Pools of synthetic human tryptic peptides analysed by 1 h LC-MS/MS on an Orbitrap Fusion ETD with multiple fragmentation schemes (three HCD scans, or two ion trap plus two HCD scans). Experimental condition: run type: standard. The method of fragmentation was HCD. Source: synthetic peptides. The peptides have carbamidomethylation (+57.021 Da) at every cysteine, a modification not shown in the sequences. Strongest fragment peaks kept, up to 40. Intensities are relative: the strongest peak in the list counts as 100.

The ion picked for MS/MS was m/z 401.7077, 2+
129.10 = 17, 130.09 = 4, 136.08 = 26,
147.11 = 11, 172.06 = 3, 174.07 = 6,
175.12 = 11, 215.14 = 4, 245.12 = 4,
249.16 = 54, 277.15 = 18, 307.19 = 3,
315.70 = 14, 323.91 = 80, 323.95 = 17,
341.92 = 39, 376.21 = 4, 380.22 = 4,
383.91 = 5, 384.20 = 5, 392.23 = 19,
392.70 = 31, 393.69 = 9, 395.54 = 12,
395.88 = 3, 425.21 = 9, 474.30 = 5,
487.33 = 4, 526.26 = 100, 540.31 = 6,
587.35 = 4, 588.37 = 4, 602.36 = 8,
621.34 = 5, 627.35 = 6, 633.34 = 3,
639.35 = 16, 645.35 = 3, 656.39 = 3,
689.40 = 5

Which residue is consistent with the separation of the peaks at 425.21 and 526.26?
Gap 101.05: threonine (T), residue mass 101.05.

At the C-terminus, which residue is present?
R = arginine.

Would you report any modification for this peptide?
No, none.

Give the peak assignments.
136.08 immonium Y, 175.12 y1, 215.14 int(LT), 249.16 a2, 277.15 b2, 392.70 precursor-H2O^2, 425.21 y3, 526.26 y4, 621.34 y5-H2O, 639.35 y5

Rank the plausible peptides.
YLTSYR (90%)

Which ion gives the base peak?
The ion y4 gives the peak at m/z 526.26; it corresponds to the last 4 residues (TSYR), charge 1+.

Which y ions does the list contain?
y1, y3, y4 and y5.